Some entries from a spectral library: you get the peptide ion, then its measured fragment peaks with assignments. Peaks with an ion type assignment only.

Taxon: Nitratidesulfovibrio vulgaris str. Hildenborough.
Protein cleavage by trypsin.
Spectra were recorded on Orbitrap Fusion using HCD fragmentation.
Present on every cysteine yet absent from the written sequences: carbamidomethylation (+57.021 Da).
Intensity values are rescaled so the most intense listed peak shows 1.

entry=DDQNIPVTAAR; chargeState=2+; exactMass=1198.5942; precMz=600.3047
MZ	norm. int.	label
101.071	0.021	imm(Q)
175.119	0.022	y1
231.062	0.041	b2
243.110	0.040	internal-QN
317.196	0.039	y3
359.122	0.059	b3
418.243	0.026	y4
456.137	0.032	b4-NH3
473.165	0.188	b4
586.248	0.031	b5
614.365	1.000	y6
727.446	0.084	y7
841.500	0.124	y8
Probability correct: 99%